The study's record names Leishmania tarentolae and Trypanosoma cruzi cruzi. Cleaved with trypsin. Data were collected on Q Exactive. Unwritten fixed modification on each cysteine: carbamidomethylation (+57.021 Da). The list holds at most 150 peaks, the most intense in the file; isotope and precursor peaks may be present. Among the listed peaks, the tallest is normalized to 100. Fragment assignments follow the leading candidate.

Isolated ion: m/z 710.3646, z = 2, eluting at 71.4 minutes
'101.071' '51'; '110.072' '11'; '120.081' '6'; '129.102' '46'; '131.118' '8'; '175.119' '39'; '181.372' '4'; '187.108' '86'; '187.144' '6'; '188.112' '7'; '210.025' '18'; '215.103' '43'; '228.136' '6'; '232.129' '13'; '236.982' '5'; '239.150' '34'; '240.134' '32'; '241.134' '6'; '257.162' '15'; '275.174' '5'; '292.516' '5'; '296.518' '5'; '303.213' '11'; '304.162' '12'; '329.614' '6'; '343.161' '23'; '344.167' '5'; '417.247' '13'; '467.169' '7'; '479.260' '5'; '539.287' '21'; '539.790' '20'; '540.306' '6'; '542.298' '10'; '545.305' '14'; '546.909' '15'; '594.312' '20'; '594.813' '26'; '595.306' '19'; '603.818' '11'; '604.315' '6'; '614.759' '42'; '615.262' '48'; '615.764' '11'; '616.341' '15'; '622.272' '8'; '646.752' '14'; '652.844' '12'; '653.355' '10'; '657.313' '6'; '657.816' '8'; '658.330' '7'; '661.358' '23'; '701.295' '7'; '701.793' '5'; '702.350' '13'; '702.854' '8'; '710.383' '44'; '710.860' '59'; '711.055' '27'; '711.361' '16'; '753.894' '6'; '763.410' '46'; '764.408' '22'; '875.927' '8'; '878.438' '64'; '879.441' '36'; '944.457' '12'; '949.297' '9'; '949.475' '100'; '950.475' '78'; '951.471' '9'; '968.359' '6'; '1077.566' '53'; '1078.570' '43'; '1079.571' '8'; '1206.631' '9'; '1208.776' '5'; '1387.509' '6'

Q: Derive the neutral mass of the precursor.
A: It comes to 1418.715 Da, via (m/z − 1.00728) × 2.

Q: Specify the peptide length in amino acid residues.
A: 12 residues long.

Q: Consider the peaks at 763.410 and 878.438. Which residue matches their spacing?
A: A residue mass of 115.027, that of aspartate (D), matches the observed gap of 115.028.

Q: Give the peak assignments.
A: immonium Q at 101.071; immonium F at 120.081; y1 at 175.119; a2 at 187.108; a2 isotope at 188.112; b2 at 215.103; int(VQ) at 228.136; int(QK) at 257.162; y2 at 304.162; b3 at 343.161; b3 isotope at 344.167; y3 at 417.247; y9 2+ at 539.287; y9 2+ isotope at 539.790; b5 at 542.298; y4 at 545.305; y10-H2O 2+ at 594.312; y10-H2O 2+ isotope at 594.813; y5 at 616.341; y11 2+ at 652.844; b6 at 657.313; y6 at 763.410; y6 isotope at 764.408; y7 at 878.438; y7 isotope at 879.441; y8 at 949.475; y8 isotope at 950.475; y8 2nd isotope at 951.471; y9 at 1077.566; y9 isotope at 1078.570; y9 2nd isotope at 1079.571

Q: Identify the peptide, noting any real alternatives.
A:
1) DVQKADFAQIER, 99%

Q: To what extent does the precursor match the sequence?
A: The m/z should be 710.3650 in theory, so the error is -0.5 ppm.

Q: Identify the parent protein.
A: dihydrolipoyllysine-residue succinyltransferase (C3747_334g25, A0A2V2V5E2, Trypanosoma cruzi), residues 284 to 295; the same sequence is also encoded elsewhere (other genes: 3).

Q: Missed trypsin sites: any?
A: 1, C-terminal to K4.